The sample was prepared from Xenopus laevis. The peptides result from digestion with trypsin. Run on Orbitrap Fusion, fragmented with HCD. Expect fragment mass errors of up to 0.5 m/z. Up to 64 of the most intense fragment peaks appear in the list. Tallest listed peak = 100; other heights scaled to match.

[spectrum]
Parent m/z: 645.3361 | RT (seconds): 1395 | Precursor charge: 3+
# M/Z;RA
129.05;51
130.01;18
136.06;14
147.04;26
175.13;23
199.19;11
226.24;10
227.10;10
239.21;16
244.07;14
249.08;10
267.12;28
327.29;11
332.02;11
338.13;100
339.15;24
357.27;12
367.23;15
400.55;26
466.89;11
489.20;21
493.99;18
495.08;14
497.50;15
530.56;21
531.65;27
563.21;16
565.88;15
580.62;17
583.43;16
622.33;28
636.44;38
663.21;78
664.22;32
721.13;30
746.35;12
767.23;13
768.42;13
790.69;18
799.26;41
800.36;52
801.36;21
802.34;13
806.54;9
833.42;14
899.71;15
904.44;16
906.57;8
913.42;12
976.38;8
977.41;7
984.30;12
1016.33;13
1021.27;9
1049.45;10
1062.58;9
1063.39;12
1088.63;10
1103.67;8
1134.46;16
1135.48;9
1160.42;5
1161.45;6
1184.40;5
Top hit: HENLKENGVLHPIDYR (near certain, 99%)
PTMs: none | Monoisotopic mass: 1932.9806 Da | Precursor error: +3.0 ppm | Explained intensity: 45% | Bond coverage: 9 of 15 | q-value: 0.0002
Ions assigned:
175.13 y1+
338.13 y2+
663.21 y5+
800.36 y6+
913.42 y7+
357.27 y9+++
721.13 y12++
267.12 b2+
622.33 b5+
1021.27 b9+
1134.46 b10+
636.44 b11++
799.26 b14++
249.08 b2-H2O+
136.06 imm. Y
664.22 y5+ 13C
801.36 y6+ 13C
1135.48 b10+ 13C